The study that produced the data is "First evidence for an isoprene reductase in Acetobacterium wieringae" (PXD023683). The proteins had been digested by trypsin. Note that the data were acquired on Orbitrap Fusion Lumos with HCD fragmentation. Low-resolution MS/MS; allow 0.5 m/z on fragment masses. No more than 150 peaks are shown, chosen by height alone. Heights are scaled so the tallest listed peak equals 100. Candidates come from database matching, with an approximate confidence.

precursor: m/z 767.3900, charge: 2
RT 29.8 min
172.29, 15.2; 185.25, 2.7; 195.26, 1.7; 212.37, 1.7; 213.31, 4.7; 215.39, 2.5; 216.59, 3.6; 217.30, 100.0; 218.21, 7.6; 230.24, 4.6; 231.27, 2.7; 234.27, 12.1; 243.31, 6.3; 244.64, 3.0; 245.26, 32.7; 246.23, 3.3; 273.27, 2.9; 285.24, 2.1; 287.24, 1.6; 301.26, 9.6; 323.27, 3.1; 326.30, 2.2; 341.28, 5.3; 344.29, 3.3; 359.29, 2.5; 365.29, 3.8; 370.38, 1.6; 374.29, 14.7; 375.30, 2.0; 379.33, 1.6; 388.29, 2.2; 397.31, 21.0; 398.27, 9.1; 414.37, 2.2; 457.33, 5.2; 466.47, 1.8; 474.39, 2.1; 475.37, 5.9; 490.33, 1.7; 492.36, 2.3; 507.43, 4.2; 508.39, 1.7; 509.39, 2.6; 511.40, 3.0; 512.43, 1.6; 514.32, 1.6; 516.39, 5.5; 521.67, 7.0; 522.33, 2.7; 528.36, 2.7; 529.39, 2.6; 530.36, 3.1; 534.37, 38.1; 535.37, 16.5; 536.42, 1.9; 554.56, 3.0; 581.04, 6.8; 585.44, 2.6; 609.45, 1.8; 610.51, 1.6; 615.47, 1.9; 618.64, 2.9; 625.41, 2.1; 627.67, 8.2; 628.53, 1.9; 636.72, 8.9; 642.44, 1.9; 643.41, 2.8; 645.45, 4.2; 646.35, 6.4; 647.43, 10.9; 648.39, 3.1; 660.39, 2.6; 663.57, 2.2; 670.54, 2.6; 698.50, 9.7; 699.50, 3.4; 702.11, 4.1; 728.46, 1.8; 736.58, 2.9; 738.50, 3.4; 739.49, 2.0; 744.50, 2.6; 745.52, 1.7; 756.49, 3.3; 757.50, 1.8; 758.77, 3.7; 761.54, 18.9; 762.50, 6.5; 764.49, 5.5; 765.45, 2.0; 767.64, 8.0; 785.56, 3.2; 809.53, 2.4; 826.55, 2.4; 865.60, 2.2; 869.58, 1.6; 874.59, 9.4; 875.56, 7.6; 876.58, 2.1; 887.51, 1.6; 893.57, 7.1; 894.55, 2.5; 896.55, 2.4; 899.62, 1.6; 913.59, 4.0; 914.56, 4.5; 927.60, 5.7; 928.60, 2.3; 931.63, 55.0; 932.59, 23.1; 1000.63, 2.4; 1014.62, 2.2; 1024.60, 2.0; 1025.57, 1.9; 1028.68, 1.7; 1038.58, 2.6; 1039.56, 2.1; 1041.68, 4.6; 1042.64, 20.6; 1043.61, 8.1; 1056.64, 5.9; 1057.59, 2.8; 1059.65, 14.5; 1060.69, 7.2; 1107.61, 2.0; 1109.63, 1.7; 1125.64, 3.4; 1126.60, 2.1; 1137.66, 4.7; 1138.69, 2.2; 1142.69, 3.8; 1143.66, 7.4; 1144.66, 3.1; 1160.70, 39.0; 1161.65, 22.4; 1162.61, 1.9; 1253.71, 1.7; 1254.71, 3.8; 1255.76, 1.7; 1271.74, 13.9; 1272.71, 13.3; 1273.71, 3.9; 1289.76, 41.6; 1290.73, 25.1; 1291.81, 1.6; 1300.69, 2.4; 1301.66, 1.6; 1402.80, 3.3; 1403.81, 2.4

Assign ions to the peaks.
[(234.27, "y2 +SK"), (397.31, "y3 +Y"), (534.37, "y4 +H"), (647.43, "y5 +I"), (761.54, "y6 +N"), (874.59, "y7 +L"), (931.63, "y8 +G"), (1059.65, "y9 +Q"), (1160.70, "y10 +T"), (1289.76, "y11 +E"), (1402.80, "y12 +I"), (245.26, "b2 +MI"), (374.29, "b3 +E"), (475.37, "b4 +T"), (660.39, "b6 +QG"), (887.51, "b8 +LN"), (1000.63, "b9 +I"), (1137.66, "b10 +H"), (1300.69, "b11 +Y"), (516.39, "y4-H2O"), (744.50, "y6-NH3"), (913.59, "y8-H2O"), (914.56, "y8-NH3"), (1041.68, "y9-H2O"), (1042.64, "y9-NH3"), (1142.69, "y10-H2O"), (1143.66, "y10-NH3"), (1271.74, "y11-H2O"), (457.33, "b4-H2O"), (585.44, "b5-H2O"), (643.41, "b6-NH3"), (756.49, "b7-NH3"), (217.30, "a2"), (375.30, "b3 iso1"), (535.37, "y4 iso1"), (648.39, "y5 iso1"), (757.50, "b7-NH3 iso1"), (762.50, "y6 iso1"), (932.59, "y8 iso1"), (1043.61, "y9-NH3 iso1"), (1060.69, "y9 iso1"), (1138.69, "b10 iso1"), (1144.66, "y10-NH3 iso1"), (1161.65, "y10 iso1"), (1272.71, "y11-H2O iso1"), (1290.73, "y11 iso1"), (1301.66, "b11 iso1"), (1403.81, "y12 iso1")]

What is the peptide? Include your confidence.
MIETQGLNIHYSK
How sure: 99%

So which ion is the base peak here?
The peak at m/z 217.30 belongs to a2, i.e. the first 2 residues (MI), charge 1+, minus CO.

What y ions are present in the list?
y2, y3, y4, y5, y6, y7, y8, y9, y10, y11 and y12.

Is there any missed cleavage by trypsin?
No, none.

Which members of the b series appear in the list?
b2, b3, b4, b6, b8, b9, b10 and b11.